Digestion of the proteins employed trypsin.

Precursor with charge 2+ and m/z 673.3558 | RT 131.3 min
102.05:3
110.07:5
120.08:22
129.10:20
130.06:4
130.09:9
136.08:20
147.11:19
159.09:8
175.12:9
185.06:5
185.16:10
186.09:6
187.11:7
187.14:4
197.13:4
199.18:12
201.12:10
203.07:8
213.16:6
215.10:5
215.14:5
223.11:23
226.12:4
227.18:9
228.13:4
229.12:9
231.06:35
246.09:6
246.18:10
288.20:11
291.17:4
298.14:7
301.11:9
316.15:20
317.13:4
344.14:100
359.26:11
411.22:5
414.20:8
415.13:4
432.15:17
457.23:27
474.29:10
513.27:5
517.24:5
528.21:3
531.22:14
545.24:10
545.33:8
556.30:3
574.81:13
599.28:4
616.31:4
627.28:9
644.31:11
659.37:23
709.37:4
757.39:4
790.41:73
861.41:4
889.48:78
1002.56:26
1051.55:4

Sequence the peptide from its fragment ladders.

Neutral mass 1344.697 Da (precursor m/z 673.3558, 2+).

From a start of water plus a proton (19.018), the y ions read from the C-terminal end:
y1 147.11: +128.09 = K
y2 246.18: +99.07 = V
y3 359.26: +113.08 = L/I
y4 474.29: +115.03 = D
y5 545.33: +71.04 = A
y6 659.37: +114.04 = N
y7 790.41: +131.04 = M
y8 889.48: +99.07 = V
y9 1002.56: +113.08 = L/I
From: last y ion; to: whole peptide (MH+); difference: 343.14 = a gap, not read here

Reading from the N-terminal end, the b series starts at a proton (1.007):
b2 231.06: +230.05 = tentatively D + D
b3 344.14: +113.08 = L/I
b4 457.23: +113.09 = L/I
b5 556.30: +99.07 = V

These steps get as far as (230.05 Da)LLVMNADLVK, leaving the gaps open. Leu and Ile weigh the same, so both are written L.

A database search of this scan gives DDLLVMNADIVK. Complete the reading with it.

DD weighs 230.054, for the gap of 230.05.
Peptide mass: 1344.696 Da (calculated).

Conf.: 0.99
Identified fragments: 344.14 (b3+) | 889.48 (y8+) | 790.41 (y7+) | 231.06 (b2+) | 457.23 (b4+) | 1002.56 (y9+) | 659.37 (y6+) | 316.15 (a3+) | 129.10 (y1-H2O+) | 147.11 (y1+) | 432.15 (int. MNAD) | 199.18 (int. LL-CO) | 359.26 (y3+) | 185.16 (int. LV-CO) | 201.12 (int. DL-CO) | 474.29 (y4+) | 246.18 (y2+) | 229.12 (int. DL) | 130.09 (y1-NH3+) | 301.11 (int. NAD) | 227.18 (int. LL) | 545.33 (y5+) | 414.20 (int. NADI) | 203.07 (a2+) | 246.09 (int. MN) | 186.09 (int. NA) | 213.16 (int. LV) | 317.13 (int. MNA) | 556.30 (b5+)